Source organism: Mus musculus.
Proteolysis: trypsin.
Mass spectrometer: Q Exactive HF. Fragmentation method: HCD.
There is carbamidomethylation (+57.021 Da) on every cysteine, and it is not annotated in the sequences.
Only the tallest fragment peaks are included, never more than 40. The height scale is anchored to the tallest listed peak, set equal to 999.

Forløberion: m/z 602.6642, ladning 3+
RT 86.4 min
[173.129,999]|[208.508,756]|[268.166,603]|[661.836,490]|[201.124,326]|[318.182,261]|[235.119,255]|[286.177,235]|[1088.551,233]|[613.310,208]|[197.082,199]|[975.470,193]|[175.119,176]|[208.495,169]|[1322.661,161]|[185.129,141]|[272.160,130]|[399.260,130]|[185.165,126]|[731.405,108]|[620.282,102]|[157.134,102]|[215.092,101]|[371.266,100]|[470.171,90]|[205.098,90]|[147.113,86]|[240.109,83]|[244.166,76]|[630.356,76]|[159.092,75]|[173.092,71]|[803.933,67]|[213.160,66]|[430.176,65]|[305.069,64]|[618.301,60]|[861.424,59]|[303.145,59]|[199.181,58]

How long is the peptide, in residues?
16 residues long.

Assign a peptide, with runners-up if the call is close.
SLALVPHLNQLCVADR [near certain]

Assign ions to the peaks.
157.134: int. LA-CO | 173.129: a2 | 175.119: y1 | 185.129: int. LA | 185.165: int. LV-CO | 201.124: b2 | 213.160: int. LV | 235.119: int. PH | 244.166: a3 | 272.160: b3 | 613.310: y10++ | 620.282: y5 | 661.836: y11++ | 861.424: y7 | 975.470: y8 | 1088.551: y9 | 1322.661: y11

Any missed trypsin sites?
None.